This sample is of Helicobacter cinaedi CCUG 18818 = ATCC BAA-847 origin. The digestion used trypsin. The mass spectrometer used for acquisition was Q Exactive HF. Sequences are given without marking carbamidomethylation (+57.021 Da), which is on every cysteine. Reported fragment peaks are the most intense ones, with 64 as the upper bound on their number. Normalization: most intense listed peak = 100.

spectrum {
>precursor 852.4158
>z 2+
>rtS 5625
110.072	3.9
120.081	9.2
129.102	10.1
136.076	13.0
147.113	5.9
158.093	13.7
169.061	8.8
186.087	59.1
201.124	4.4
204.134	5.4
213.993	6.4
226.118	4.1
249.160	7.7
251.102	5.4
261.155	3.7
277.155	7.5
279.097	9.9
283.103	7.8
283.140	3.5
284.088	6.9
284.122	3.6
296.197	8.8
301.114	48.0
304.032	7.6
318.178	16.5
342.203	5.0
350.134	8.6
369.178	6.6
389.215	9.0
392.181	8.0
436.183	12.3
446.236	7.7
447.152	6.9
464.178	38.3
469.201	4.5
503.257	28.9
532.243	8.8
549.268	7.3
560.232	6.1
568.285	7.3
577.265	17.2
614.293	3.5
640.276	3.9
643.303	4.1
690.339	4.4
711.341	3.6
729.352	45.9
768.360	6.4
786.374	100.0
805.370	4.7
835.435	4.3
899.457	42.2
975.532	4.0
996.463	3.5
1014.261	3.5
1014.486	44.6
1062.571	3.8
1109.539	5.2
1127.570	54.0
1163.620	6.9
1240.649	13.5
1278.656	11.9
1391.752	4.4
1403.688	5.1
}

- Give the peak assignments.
  y1 at 147.113 | y2 at 204.134 | y3 at 261.155 | y4 at 318.178 | y5 at 389.215 | y6 at 446.236 | y7 at 503.257 | y9 at 729.352 | y10 at 786.374 | y11 at 899.457 | y12 at 1014.486 | y13 at 1127.570 | y14 at 1240.649 | b2 at 186.087 | b3 at 301.114 | b4 at 464.178 | b5 at 577.265 | b6 at 690.339 | b7 at 805.370 | y1-H2O at 129.102 | y8-H2O at 614.293 | y9-H2O at 711.341 | y10-H2O at 768.360 | b2-NH3 at 169.061 | b3-H2O at 283.103 | b3-NH3 at 284.088 | b4-NH3 at 447.152 | b5-NH3 at 560.232 | a2 at 158.093 | a4 at 436.183 | a5 at 549.268 | int(YI-CO) at 249.160 | int(DY-CO) at 251.102 | int(YI) at 277.155 | int(DY) at 279.097 | int(GPE) at 284.122 | int(ILD) at 342.203 | int(ADY) at 350.134 | int(DYI) at 392.181 | int(PEGGAG) at 469.201 | imm(Y) at 136.076

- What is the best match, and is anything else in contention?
  NADYILDIGPEGGAGGGK
Estimated confidence: secure

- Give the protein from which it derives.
  UvrABC system protein A (uvrA, A0AAI8MLP9), residues 885 to 902.

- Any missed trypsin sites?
  Zero.

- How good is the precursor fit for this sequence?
  The m/z calculates to 852.4154, so the error is +0.5 ppm.